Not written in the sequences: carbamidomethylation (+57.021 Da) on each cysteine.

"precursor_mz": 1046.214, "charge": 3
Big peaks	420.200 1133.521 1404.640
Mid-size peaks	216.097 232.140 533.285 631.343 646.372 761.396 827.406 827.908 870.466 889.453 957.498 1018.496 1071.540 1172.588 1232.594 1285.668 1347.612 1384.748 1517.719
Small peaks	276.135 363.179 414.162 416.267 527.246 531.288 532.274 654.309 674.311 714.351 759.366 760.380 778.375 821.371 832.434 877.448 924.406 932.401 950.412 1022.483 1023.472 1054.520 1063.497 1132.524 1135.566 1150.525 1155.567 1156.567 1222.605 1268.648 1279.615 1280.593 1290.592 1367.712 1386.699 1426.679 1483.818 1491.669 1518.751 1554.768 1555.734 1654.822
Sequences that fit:
* YTGPLVEDFLSGFQVVVLTNSPLEDQLR: 99%
Modified residues: none
Matched intensity: 33%
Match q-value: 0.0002
Source protein: Ubiquitin-like modifier-activating enzyme 1 (Uba1, G3IBG3)
Residues: 147-174
Measured neutral mass: 3135.620 Da
Cleavage: one end was not made by the enzyme
Residues the ladder does not order: Y1-L5, D8-F9, Q14-V15, P22-E24, Q26-R28
Ion assignments: 416.267 -> y3, 531.288 -> y4, 532.274 -> b5, 631.343 -> b6, 760.380 -> b7, 870.466 -> y7, 957.498 -> y8, 1022.483 -> b9, 1054.520 -> y9-NH3, 1071.540 -> y9, 1135.566 -> b10, 1155.567 -> y10-NH3, 1156.567 -> y10-NH3 isotope, 1172.588 -> y10, 1222.605 -> b11, 1268.648 -> y11-NH3, 1279.615 -> b12, 1285.668 -> y11, 1367.712 -> y12-NH3, 1384.748 -> y12, 1426.679 -> b13, 1483.818 -> y13

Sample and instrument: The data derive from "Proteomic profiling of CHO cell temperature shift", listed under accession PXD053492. The sample is from Cricetulus griseus. Experimental condition: strain: CHO-K1 (monoclonal antibody producing); material: cells; medium: SFM-II; treatment: 37 °C (no shift). Digestion was done with trypsin. Fragmentation by HCD; spectra measured on Orbitrap Eclipse.